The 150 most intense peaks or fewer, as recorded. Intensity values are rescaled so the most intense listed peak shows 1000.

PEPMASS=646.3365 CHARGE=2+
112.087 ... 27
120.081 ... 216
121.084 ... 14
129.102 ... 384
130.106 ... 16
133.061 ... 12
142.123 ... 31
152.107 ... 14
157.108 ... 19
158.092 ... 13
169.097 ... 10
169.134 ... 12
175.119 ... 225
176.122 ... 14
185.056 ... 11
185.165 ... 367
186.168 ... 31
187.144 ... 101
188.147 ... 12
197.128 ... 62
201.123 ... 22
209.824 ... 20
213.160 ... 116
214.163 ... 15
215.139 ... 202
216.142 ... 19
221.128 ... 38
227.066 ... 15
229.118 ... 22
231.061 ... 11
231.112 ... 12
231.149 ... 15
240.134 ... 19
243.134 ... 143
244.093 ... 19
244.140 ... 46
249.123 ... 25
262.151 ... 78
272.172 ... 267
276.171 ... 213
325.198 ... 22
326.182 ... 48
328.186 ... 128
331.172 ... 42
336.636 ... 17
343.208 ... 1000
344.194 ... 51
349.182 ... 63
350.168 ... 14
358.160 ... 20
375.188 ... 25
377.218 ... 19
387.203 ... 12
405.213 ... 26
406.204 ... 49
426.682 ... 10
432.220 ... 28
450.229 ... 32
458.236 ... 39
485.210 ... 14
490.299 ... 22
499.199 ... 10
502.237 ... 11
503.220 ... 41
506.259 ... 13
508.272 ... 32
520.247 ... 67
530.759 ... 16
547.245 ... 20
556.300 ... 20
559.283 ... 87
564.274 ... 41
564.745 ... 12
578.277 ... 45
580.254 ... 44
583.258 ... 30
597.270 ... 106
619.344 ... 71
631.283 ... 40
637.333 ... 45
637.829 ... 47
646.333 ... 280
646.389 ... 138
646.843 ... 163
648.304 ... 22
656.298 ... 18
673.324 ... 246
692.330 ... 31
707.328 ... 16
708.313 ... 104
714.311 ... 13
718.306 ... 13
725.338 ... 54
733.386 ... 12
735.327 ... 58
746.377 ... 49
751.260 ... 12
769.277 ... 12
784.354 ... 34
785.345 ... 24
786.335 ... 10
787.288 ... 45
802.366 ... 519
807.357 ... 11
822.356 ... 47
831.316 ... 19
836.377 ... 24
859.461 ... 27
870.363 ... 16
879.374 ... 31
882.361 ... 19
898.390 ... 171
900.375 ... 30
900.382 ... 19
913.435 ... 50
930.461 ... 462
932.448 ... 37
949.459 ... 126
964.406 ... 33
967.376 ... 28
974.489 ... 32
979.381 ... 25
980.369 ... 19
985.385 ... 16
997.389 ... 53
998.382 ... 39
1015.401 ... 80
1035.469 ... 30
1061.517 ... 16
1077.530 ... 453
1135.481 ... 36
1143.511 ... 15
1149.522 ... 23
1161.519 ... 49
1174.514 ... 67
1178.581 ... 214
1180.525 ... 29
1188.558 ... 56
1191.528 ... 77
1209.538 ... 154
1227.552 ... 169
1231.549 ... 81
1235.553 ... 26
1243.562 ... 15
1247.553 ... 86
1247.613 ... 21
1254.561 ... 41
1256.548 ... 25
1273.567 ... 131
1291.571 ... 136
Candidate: LTFKENTDPAR (0.99)
Elemental formula: C56H90N16O19
Monoisotopic mass: 1290.6568 Da
Precursor error: +1.3 ppm
Bond coverage: 9 of 10
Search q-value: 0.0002
Source protein: Putative Surface associated S-layer protein (NCAV_0187, A0A2K5AP30)
Organism: Candidatus Nitrosocaldus
Peak assignments: 112.087 [imm(R-NH3)], 120.081 [imm(F)], 121.084 [imm(F) M+1], 157.108 [y(1)-H2O], 158.092 [y(1)-NH3], 169.097 [internal-PA], 175.119 [y(1)], 176.122 [y(1) M+1], 187.144 [a(2)], 188.147 [a(2) M+1], 197.128 [b(2)-H2O], 215.139 [b(2)], 216.142 [b(2) M+1], 221.128 [internal-TF-CO], 231.112 [internal-TF-H2O], 244.093 [internal-EN], 249.123 [internal-TF], 276.171 [internal-FK], 325.198 [y(3)-H2O], 326.182 [y(3)-NH3], 343.208 [y(3)], 344.194 [b(3)-H2O], 377.218 [internal-TFK], 387.203 [internal-FKE-H2O], 405.213 [internal-FKE], 458.236 [y(4)], 490.299 [b(4)], 506.259 [internal-TFKE], 530.759 [y(9)-NH3^2], 559.283 [y(5)], 619.344 [b(5)], 637.333 [parent-H2O^2], 646.333 [parent^2], 656.298 [y(6)-NH3], 673.324 [y(6)], 733.386 [b(6)], 784.354 [y(7)-H2O], 785.345 [y(7)-NH3], 802.366 [y(7)], 913.435 [y(8)-NH3], 930.461 [y(8)], 949.459 [b(8)], 1077.530 [y(9)], 1178.581 [y(10)]

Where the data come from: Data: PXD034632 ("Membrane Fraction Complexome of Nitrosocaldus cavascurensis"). Organism(s): Candidatus Nitrosocaldus cavascurensis. The sample: material: cell membrane fraction; medium: freshwater medium with 1 mM ammonium chloride and 1 mM pyruvate; setting: bioreactor batch culture at 68 °C, pH 7.0; extract: n-dodecyl-beta-D-maltoside solubilized membrane proteins, blue-native PAGE gel bands. Peptides were produced with trypsin as the protease. Mass spectrometer used: Q Exactive HF. The peak lists were processed by MaxQuant, which moves fragments of known charge to their 1+ m/z.